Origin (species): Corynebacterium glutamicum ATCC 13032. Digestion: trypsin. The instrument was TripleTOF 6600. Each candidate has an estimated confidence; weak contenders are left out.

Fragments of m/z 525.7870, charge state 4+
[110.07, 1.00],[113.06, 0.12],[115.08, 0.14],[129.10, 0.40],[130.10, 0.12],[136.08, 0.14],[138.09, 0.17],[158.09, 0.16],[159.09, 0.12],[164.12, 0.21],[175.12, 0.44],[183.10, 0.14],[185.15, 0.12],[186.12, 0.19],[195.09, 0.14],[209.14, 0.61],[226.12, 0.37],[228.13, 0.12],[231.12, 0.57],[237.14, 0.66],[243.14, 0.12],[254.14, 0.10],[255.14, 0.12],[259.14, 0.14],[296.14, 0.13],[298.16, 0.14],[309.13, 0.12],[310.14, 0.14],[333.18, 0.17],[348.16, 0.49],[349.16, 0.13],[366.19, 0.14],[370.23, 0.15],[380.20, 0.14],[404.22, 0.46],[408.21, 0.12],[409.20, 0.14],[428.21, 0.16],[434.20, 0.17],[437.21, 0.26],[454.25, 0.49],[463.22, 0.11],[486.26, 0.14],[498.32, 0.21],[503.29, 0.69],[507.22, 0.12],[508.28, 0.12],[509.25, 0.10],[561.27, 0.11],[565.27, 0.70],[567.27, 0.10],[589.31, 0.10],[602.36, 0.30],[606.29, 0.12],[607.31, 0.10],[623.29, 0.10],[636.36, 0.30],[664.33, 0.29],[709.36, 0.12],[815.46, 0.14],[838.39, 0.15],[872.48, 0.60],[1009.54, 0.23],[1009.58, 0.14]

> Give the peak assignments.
[(175.12, "y1"), (333.18, "y3"), (404.22, "y4"), (503.29, "y5"), (602.36, "y6"), (815.46, "y8"), (872.48, "y9"), (1009.54, "y10"), (237.14, "b2"), (437.21, "b4"), (565.27, "b5"), (664.33, "b6"), (158.09, "y1-NH3"), (259.14, "y2-NH3"), (486.26, "y5-NH3"), (243.14, "y5-H2O²⁺"), (348.16, "b3-H2O"), (209.14, "a2"), (195.09, "internal-HG"), (309.13, "internal-HGN"), (428.21, "internal-VEAQ"), (110.07, "imm. H")]

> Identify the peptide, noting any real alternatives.
HVEAQVIADKHGNVVVAGTR (0.99)

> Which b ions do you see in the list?
b2, b4, b5 and b6.